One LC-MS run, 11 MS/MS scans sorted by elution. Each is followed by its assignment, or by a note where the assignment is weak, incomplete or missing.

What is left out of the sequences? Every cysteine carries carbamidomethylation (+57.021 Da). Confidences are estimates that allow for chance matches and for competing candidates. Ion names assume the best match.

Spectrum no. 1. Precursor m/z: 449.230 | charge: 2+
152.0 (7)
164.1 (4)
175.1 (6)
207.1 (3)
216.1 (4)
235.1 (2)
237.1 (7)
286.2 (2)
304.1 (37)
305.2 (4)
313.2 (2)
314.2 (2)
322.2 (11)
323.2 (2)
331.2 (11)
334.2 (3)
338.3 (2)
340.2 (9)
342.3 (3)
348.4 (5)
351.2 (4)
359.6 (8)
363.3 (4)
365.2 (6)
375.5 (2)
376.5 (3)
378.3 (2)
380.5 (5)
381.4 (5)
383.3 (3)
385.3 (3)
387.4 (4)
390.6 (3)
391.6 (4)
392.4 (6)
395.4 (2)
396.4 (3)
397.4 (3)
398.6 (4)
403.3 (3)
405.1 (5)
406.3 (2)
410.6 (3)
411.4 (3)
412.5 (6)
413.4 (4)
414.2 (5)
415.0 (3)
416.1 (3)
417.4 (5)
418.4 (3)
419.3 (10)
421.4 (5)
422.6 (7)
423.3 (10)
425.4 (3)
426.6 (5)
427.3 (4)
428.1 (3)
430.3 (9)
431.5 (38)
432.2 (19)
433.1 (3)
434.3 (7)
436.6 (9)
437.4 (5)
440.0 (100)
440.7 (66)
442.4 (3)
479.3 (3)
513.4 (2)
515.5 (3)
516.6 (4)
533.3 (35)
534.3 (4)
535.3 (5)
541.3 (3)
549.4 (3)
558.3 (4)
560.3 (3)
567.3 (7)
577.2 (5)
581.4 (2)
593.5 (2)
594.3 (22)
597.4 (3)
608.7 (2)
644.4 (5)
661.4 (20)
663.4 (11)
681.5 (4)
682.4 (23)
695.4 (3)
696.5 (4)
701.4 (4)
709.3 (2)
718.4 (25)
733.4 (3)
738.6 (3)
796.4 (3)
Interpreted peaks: 216.1 = b2+ | 322.2 = y3-H2O+ | 331.2 = b3+ | 340.2 = y3+ | 440.0 = precursor-H2O++ | 541.3 = b5-NH3+ | 558.3 = b5+ | 567.3 = y5+ | 682.4 = y6+ | 796.4 = y7+
Top hit: TNDNLGQK[+8.0142] - fairly confident, 90%

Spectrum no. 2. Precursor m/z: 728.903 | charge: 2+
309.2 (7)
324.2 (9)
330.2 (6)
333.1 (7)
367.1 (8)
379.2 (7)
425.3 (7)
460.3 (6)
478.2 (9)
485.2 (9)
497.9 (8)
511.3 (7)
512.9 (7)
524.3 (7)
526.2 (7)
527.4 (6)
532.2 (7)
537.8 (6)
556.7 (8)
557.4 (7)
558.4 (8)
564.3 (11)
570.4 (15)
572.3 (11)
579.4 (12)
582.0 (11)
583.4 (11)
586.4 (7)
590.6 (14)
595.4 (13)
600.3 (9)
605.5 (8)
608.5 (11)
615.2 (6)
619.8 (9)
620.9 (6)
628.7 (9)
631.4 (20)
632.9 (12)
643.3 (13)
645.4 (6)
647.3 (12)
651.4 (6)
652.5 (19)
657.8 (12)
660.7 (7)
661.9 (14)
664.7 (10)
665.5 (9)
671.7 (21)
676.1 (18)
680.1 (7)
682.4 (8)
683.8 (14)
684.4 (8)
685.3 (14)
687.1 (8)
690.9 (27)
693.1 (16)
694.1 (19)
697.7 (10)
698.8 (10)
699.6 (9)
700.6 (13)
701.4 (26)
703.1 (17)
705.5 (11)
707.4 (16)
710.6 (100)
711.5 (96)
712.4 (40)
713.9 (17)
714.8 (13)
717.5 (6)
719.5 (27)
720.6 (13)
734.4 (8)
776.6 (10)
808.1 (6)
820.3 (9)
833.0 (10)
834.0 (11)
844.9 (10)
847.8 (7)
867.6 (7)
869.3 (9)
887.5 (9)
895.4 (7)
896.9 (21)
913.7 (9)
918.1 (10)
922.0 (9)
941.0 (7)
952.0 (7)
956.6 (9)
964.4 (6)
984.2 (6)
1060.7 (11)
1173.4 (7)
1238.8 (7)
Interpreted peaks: 379.2 = y3-H2O+ | 701.4 = y6-H2O+ | 719.5 = y6+ | 720.6 = y6+ M+1 | 867.6 = b7+ | 1060.7 = b9+
Top hit: TLR[+10.0083]ENNEGK[+8.0142]EIK[+8.0142] - tentative, 45%

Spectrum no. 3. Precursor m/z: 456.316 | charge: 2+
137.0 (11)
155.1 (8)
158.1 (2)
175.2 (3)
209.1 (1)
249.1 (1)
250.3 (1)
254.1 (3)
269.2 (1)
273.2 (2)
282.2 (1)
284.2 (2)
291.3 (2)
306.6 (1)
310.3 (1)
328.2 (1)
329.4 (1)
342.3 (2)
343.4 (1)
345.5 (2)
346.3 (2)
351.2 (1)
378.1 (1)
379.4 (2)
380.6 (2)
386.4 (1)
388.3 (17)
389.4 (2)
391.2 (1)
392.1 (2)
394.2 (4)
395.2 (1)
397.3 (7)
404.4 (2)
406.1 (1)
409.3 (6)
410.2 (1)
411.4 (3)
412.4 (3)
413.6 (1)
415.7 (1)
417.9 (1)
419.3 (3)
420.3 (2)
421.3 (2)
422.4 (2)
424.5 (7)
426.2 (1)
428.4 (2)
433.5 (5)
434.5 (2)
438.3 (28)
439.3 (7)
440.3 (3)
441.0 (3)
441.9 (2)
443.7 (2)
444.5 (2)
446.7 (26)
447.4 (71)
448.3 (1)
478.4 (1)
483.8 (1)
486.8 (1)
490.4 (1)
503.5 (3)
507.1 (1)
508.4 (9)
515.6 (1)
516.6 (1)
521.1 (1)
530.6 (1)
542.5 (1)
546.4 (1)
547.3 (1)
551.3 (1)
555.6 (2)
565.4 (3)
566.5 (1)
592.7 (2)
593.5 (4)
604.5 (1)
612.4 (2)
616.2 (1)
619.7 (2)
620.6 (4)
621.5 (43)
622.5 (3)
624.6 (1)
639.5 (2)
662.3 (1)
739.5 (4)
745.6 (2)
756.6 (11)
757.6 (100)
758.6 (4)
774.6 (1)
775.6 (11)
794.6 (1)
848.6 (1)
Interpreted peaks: 155.1 = y1+ | 273.2 = y2-H2O+ | 291.3 = y2+ | 409.3 = b3+ | 410.2 = b3+ M+1 | 447.4 = precursor-H2O++ | 503.5 = y4+ | 508.4 = b4+ | 593.5 = a5+ | 621.5 = b5+ | 622.5 = b5+ M+1 | 739.5 = b6-H2O+ | 757.6 = b6+ | 758.6 = b6+ M+1
Top hit: R[+10.0083]LEVLK[+8.0142]K[+8.0142] - confident, 98%

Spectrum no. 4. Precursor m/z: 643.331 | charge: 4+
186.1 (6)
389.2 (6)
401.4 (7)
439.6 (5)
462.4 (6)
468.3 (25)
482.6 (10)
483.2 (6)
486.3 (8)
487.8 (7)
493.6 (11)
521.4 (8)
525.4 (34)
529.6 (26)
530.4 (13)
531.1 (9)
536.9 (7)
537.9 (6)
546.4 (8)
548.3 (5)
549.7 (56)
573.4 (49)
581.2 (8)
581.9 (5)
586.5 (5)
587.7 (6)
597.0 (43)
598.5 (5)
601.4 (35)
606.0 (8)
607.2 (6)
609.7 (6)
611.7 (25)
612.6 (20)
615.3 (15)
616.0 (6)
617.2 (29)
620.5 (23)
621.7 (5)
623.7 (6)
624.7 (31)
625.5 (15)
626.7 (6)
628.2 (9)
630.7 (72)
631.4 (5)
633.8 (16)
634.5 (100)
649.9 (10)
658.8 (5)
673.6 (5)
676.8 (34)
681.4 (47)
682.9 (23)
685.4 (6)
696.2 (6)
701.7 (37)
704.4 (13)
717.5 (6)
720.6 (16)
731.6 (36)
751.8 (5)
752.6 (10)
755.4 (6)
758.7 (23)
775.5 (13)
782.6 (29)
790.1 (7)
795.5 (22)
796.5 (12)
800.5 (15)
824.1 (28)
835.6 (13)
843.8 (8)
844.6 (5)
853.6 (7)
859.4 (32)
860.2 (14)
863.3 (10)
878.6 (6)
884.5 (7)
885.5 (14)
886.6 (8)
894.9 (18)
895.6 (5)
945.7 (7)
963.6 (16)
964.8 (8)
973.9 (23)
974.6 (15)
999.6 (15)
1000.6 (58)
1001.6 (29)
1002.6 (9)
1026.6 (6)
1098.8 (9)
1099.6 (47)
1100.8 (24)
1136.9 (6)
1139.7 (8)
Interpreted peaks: 468.3 = y4+ | 525.4 = y5+ | 536.9 = b10++ | 549.7 = b15+++ | 573.4 = b16+++ | 597.0 = b17+++ | 601.4 = b11++ | 630.7 = b18+++ | 649.9 = b12++ or b19+++ | 681.4 = y7+ | 685.4 = y14++ | 701.7 = b21+++ | 704.4 = b6+ | 731.6 = b13++ | 758.7 = b23+++ | 782.6 = y8+ | 795.5 = b14++ | 824.1 = b15++ | 853.6 = y9+ | 859.4 = b16++ | 885.5 = y18++ | 894.9 = b17++ | 945.7 = b18++ | 963.6 = y11-H2O+ | 973.9 = b19++
Top hit: VESHNHPSAIEPYQGAATGVGGIIR[+10.0083] - confident, 99%

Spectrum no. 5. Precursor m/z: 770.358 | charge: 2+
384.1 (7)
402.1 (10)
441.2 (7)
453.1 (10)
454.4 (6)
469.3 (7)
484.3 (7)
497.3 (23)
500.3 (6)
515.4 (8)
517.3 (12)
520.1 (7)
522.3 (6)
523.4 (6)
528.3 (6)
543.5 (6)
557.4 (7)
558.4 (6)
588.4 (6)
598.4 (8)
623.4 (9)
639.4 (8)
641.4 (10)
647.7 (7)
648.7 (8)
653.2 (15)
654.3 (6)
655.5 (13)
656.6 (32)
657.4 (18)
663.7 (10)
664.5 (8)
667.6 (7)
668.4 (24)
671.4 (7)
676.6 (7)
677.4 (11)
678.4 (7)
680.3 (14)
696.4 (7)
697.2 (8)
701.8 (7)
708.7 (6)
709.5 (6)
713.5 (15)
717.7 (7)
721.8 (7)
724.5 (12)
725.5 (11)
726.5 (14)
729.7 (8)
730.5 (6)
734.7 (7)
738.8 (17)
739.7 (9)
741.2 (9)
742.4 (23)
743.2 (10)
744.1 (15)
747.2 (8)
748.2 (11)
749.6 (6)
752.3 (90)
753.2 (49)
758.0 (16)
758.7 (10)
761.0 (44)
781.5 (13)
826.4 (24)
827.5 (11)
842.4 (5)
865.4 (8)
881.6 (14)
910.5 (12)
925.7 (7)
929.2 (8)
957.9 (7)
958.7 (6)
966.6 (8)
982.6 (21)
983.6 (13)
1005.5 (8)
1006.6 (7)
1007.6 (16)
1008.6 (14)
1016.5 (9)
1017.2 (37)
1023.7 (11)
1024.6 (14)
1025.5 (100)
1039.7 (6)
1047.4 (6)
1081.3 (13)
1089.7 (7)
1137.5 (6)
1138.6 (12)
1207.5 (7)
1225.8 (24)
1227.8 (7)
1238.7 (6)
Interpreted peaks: 384.1 = b4-H2O+ | 402.1 = b4+ | 497.3 = b5-H2O+ | 500.3 = y4-NH3+ | 515.4 = b5+ | 517.3 = y4+ | 677.4 = y11++ | 680.3 = y5+ | 742.4 = b7-NH3+ | 743.2 = b7-NH3+ M+1 | 761.0 = precursor-H2O++ | 781.5 = y6+ | 842.4 = b8-H2O+ | 910.5 = y7+ | 1005.5 = b9-H2O+ | 1025.5 = y8+ | 1137.5 = b10+ | 1138.6 = y9+ | 1225.8 = y10+ | 1238.7 = b11+
Top hit: DAQSIDETYNTFK[+8.0142] - confident, 99%

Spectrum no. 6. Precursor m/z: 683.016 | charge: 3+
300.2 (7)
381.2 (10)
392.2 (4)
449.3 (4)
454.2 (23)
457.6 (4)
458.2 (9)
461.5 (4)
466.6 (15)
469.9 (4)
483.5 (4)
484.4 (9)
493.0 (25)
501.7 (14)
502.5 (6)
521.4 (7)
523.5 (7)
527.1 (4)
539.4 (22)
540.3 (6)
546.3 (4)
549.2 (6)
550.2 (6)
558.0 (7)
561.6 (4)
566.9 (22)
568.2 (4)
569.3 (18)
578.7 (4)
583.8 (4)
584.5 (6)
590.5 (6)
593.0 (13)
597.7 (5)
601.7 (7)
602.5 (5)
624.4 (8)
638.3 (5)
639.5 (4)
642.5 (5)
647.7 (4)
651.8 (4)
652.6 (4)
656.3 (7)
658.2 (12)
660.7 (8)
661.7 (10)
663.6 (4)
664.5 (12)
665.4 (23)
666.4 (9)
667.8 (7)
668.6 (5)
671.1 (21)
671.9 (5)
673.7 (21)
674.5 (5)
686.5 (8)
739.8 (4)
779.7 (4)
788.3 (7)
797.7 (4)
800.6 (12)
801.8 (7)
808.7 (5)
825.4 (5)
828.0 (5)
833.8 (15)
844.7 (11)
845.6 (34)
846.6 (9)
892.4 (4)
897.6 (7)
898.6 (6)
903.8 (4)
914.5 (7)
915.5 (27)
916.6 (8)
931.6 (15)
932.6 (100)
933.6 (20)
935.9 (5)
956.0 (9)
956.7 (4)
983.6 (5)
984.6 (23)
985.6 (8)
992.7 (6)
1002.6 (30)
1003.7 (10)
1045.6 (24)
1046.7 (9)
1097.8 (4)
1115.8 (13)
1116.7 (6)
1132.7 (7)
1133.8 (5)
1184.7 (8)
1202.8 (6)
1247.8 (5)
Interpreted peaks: 381.2 = b3+ | 454.2 = y3+ | 458.2 = b8++ | 493.0 = b9-H2O++ | 501.7 = b9++ | 521.4 = b5-H2O+ | 523.5 = y8++ | 539.4 = b5+ | 540.3 = b5+ M+1 | 566.9 = y9++ | 569.3 = y4+ | 593.0 = b11-H2O++ | 624.4 = y10++ | 664.5 = y5-H2O+ | 665.4 = y5-NH3+ | 666.4 = y5-NH3+ M+1 | 686.5 = b6+ | 800.6 = b7+ | 833.8 = y14++ | 845.6 = y6+ | 846.6 = y6+ M+1 | 915.5 = b8+ | 916.6 = b8+ M+1 | 932.6 = y7+ | 933.6 = y7+ M+1 | 984.6 = b9-H2O+ | 985.6 = b9-H2O+ M+1 | 1002.6 = b9+ | 1003.7 = b9+ M+1 | 1045.6 = y8+ | 1046.7 = y8+ M+1 | 1115.8 = b10+ or y9-NH3+ | 1132.7 = y9+ | 1133.8 = y9+ M+1 | 1247.8 = y10+
Top hit: R[+10.0083]VDGTFNDSLSYLDYK[+8.0142]K[+8.0142] - confident, 99%

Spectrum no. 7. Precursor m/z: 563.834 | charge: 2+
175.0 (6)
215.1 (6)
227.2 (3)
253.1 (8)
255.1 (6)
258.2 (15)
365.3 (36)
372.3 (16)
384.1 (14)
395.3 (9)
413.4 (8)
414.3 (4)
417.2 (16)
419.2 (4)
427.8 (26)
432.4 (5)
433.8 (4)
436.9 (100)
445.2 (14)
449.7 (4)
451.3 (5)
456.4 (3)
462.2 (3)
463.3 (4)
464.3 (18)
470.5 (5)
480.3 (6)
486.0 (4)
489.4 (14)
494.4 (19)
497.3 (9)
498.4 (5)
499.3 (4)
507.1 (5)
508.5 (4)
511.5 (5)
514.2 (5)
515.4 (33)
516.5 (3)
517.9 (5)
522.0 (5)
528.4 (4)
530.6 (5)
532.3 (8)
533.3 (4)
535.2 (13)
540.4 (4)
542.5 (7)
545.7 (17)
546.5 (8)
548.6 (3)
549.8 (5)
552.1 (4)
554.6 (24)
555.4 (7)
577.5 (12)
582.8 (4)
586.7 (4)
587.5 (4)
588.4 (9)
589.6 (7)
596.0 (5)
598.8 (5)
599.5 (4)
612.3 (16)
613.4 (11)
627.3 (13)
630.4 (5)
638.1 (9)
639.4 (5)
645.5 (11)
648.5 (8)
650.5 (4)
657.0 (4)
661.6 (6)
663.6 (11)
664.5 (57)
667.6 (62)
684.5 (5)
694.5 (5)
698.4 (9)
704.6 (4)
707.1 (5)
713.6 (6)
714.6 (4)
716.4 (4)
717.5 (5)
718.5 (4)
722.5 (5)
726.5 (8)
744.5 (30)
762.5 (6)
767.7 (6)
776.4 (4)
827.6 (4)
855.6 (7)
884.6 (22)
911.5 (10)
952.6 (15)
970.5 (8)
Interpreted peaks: 215.1 = a2+ | 365.3 = y3+ | 445.2 = b4-H2O+ | 463.3 = b4+ | 464.3 = y4+ | 532.3 = b5-H2O+ | 533.3 = b5-H2O+ M+1 | 577.5 = y5+ | 664.5 = y6+ | 744.5 = b7-H2O+ | 762.5 = b7+ | 827.6 = y7+ | 884.6 = y8+
Top hit: EIGYSIVPLK[+8.0142] - confident, 99%

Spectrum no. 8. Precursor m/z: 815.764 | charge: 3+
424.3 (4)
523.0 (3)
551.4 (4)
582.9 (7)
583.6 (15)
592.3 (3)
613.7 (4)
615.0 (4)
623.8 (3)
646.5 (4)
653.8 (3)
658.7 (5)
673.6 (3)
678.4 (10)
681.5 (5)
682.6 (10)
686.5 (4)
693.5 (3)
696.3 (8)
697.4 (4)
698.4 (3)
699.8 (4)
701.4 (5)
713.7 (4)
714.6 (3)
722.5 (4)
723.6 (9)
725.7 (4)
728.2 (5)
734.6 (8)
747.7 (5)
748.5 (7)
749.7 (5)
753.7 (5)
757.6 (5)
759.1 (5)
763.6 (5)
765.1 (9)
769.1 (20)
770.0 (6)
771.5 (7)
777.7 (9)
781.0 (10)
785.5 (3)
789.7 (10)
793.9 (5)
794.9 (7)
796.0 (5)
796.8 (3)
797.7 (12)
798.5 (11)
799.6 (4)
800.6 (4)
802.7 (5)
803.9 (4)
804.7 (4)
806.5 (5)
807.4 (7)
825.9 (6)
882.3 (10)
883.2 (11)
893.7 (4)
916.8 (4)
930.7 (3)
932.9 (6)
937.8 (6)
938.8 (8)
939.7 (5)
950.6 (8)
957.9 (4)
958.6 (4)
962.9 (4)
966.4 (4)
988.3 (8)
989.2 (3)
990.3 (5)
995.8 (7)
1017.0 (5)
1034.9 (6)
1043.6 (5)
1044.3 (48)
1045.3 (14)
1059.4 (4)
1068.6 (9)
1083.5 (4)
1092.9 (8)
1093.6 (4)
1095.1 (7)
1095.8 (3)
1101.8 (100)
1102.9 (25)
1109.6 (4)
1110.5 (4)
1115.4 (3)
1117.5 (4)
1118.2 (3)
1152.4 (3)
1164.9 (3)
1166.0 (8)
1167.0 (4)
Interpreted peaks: 678.4 = y19+++ | 701.4 = b7+ | 765.1 = y14++ | 893.7 = y8+ | 1044.3 = b20-H2O++
Top hit: INSVTEGTDAQAEVHVNLLIEGK[+8.0142] - tentative, 45%

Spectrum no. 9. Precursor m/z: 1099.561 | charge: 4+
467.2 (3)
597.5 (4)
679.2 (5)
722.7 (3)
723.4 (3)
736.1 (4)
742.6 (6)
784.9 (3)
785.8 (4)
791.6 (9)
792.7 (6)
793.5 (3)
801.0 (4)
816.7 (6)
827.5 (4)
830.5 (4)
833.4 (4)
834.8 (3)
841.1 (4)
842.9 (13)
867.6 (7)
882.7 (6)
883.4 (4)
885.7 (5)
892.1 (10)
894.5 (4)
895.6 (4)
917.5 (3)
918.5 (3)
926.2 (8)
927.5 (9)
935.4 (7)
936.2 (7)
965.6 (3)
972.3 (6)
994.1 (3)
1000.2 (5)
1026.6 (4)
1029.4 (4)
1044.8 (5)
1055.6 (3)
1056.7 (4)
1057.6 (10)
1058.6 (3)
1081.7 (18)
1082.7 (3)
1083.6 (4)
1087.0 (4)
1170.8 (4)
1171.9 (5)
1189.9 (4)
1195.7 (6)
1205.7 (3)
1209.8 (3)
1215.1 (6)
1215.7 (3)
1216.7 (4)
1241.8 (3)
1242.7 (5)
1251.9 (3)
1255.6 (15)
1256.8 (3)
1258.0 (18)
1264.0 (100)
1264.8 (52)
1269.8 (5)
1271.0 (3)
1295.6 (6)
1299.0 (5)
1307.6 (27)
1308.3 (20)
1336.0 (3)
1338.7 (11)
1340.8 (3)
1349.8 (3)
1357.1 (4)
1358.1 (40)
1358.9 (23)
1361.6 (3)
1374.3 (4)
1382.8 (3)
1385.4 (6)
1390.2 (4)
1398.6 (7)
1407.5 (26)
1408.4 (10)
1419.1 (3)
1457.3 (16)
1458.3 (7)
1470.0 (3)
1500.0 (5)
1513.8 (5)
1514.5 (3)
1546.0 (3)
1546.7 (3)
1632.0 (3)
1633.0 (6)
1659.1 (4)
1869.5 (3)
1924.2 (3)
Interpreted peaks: 791.6 = b14++ | 894.5 = y9+ | 926.2 = b17-H2O++ | 1057.6 = y10+ | 1058.6 = y10+ M+1 | 1215.7 = y22++ | 1258.0 = y34+++ | 1264.0 = y23++ | 1307.6 = y24++ | 1338.7 = y36+++ | 1358.1 = y25++ | 1407.5 = y26++ | 1457.3 = y27++ | 1513.8 = y28++
Top hit: LLGVEIKEDDEKLVVTSPGYQSFNTPHQ[+0.9840]VLYTGNSGTTTR - doubtful, 35% or LLGVEIKEDDEKLVVTSPGYQSFN[+0.9840]TPHQVLYTGNSGTTTR - doubtful, 30% or LLGVEIKEDDEKLVVTSPGYQ[+0.9840]SFNTPHQVLYTGNSGTTTR - doubtful, 10% or LLGVEIKEDDEKLVVTSPGYQSFNTPHQVLYTGNSGTTTR as its M+1 isotope - doubtful, 10%

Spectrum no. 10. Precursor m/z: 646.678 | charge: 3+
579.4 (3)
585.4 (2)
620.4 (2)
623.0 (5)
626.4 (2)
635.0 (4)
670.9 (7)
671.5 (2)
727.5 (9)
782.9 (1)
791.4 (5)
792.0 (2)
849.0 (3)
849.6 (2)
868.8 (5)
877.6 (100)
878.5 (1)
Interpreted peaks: 670.9 = y11++ | 791.4 = y13++ | 849.0 = y14++ | 877.6 = y15++ or b16++
Top hit: AIGDQLTCIFVDHGLLR[+10.0083] - fairly confident, 90%

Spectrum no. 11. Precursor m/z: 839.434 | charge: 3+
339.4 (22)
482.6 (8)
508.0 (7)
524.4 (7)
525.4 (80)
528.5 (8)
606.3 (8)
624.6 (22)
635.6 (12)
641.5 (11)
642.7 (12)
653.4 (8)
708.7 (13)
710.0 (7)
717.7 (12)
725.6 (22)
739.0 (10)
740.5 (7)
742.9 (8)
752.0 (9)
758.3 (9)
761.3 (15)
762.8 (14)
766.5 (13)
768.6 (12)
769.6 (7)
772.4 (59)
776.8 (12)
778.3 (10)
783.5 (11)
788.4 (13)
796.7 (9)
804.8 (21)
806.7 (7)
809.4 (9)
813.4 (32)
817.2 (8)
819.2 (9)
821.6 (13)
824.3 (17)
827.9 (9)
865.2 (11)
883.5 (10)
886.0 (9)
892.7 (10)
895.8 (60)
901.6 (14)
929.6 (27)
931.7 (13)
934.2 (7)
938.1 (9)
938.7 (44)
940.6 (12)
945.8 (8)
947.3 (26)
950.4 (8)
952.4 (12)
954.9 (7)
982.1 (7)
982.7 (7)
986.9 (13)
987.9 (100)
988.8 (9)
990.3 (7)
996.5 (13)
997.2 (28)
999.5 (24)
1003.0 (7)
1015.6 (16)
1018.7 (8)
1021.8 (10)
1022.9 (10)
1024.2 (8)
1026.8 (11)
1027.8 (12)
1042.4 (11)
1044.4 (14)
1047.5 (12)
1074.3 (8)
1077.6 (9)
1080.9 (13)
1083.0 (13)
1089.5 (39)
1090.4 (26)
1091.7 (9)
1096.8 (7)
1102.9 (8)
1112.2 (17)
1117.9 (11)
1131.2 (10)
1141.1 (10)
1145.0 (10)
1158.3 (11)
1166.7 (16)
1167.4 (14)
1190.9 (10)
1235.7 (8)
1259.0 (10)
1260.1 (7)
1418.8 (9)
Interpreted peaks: 339.4 = y3+ | 524.4 = b5-H2O+ | 525.4 = y4+ | 624.6 = y5+ | 641.5 = b6+ | 725.6 = y6+ | 865.2 = y14++ | 901.6 = b8+ | 938.7 = y15++ | 947.3 = b16++ | 982.7 = y8+ | 987.9 = b17-H2O++ or y16++ | 1015.6 = b9+ | 1089.5 = b18++ | 1166.7 = y19++ or b20++
Top hit: AIPIFVFLNDQFEQETVWGPR[+10.0083] - confident, 99%

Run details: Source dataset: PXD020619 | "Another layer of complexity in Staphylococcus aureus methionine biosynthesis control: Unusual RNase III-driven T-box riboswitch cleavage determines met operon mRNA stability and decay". The biological source of the sample is Staphylococcus aureus subsp. aureus str. Newman. Protein digestion was performed with trypsin. The peptide ions were fragmented by CID. Fragment masses are of low resolution, good to about 0.5 m/z.